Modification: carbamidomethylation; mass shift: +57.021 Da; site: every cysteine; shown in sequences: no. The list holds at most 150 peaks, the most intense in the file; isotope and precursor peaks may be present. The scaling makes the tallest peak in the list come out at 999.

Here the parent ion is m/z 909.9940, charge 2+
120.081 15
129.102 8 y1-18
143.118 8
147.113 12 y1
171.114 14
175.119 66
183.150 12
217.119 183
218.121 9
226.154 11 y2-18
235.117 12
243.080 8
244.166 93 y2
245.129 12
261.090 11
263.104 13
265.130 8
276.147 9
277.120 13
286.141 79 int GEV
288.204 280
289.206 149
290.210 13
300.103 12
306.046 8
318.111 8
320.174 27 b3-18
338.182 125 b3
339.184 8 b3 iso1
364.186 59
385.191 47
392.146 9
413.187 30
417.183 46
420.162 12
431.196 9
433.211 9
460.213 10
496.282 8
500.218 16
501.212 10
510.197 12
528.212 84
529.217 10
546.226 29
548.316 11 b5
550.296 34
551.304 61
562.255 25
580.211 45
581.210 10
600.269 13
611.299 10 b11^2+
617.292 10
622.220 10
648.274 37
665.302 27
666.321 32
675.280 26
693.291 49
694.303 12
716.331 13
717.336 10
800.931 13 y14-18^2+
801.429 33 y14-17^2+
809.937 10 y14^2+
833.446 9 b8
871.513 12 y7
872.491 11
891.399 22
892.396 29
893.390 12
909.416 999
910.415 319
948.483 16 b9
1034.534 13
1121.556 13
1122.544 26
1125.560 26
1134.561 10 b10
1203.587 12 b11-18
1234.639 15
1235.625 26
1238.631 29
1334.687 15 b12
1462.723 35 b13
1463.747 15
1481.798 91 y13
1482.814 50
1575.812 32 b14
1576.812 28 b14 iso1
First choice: TVHPLGEVDWSLQIPK (0.99)
Formula: C84H131N21O24 | Theoretical neutral mass: 1817.9676 Da | Error: +3.2 ppm | Explained intensity: 18% | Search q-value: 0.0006 | Protein match: 3-oxoacyl-[acyl-carrier-protein] synthase 1 (BruAb1_0866, Q57DQ2) | Taxon: Brucella abortus | Observed mass: 1817.973 Da | Residues whose order the peaks leave open: T1-V2, P4-L5, G6-V8

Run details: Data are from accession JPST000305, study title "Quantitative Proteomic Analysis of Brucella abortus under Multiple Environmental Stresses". The sample comes from Brucella abortus. The sample: strain: 104-M; material: cells. The digestion used trypsin. The peptides were measured on Q Exactive.